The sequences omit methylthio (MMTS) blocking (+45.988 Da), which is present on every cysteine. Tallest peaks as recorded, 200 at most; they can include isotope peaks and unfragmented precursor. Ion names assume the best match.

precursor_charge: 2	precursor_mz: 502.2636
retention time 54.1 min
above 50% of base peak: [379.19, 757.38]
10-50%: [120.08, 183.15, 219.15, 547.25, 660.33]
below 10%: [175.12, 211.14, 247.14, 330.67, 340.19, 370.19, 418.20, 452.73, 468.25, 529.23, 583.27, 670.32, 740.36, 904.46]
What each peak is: 175.12 -> y1+, 418.20 -> y3+, 547.25 -> y4+, 660.33 -> y5+, 330.67 -> y5++, 757.38 -> y6+, 379.19 -> y6++, 904.46 -> y7+, 452.73 -> y7++, 247.14 -> b2+, 529.23 -> y4-H2O+, 740.36 -> y6-NH3+, 370.19 -> y6-H2O++, 219.15 -> a2+, 183.15 -> PI-CO internal, 211.14 -> PI internal, 340.19 -> PIE internal, 468.25 -> PIEQ internal, 583.27 -> PIEQD internal, 120.08 -> imm(F)
Proposed sequence: VFPIEQDR (almost certain)
Calculated monoisotopic mass: 1002.5134 Da; Mass error: -0.8 ppm; Intensity explained: 100%; Backbone bonds with an ion: 6 of 7; Neutral mass: 1002.513 Da; Stretches of unproven order: Q6-D7

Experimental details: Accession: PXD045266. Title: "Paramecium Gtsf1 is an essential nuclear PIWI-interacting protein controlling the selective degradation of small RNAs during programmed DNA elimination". In terms of species, the sample is from Paramecium triaurelia. Conditions of this sample: strain: 51; material: whole cells; time: about 1.5 h before onset of autogamy; extract: anti-FLAG immunoprecipitation. The proteins were cleaved with trypsin. Acquired on LTQ Orbitrap Elite.